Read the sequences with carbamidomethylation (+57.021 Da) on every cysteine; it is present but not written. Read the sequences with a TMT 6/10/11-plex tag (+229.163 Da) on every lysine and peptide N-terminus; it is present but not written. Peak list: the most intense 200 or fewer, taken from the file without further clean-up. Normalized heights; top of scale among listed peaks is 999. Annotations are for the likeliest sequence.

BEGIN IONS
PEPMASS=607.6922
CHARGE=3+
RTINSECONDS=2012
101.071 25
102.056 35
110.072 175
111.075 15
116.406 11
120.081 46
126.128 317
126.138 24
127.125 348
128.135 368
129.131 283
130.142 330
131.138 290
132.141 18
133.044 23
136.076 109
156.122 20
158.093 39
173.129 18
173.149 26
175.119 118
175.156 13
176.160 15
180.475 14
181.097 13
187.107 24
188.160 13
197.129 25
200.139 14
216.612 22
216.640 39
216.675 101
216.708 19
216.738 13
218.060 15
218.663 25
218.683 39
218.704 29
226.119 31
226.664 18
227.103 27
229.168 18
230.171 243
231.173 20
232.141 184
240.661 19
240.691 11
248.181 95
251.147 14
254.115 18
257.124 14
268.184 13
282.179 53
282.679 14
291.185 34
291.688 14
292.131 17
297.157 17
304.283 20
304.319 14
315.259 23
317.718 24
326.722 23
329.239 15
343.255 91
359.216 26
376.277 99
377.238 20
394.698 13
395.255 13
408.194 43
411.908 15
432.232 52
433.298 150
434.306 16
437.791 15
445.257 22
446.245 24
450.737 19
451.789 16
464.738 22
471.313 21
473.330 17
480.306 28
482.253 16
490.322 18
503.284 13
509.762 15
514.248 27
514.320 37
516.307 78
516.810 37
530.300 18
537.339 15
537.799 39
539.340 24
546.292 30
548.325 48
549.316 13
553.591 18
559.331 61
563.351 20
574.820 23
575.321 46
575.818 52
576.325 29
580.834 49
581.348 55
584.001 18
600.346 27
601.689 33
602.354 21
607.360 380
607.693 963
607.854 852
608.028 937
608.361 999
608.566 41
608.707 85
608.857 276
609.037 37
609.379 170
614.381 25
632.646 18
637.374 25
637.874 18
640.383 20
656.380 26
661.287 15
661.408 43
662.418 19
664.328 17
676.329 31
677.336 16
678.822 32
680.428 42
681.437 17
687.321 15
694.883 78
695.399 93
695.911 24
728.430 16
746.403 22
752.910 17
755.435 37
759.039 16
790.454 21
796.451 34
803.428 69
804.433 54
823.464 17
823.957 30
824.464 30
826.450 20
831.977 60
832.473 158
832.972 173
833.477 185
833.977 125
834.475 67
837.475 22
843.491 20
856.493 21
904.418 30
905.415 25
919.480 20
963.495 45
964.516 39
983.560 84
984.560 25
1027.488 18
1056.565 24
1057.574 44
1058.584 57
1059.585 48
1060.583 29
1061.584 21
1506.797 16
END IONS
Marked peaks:
376.277  y_1
433.298  y_2
548.325  y_3
661.408  y_4
790.454  y_5
919.480  y_6
432.232  b_2
395.255  b_3 2+
451.789  b_4 2+
516.307  b_5 2+
580.834  b_6 2+
637.374  b_7 2+
694.883  b_8 2+
601.689  p-H2O 3+
607.693  p 3+
102.056  imm E
230.171  tag ion
126.128  reporter
127.125  reporter
128.135  reporter
129.131  reporter
130.142  reporter
131.138  reporter
132.141  reporter isotope
231.173  tag ion isotope
516.810  b_5 2+ isotope
608.028  p 3+ isotope
608.361  p 3+ 2nd isotope
637.874  b_7 2+ isotope
Possible peptides:
- SDKLEELDGK: almost certain, 99%
Modifications: only the fixed ones | Elemental formula: C71[13C]12H140N15[15N]3O26 | Calculated mass: 1820.0500 Da | Matched intensity: 47% | Bonds covered: 8 of 9 | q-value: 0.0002 | Residues the ladder does not order: S1-D2

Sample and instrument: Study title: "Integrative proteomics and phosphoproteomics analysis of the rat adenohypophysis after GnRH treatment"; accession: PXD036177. The origin of the sample is Rattus norvegicus. The sample was digested using trypsin. The mass spectrometer used was Q Exactive HF, with HCD as the fragmentation method.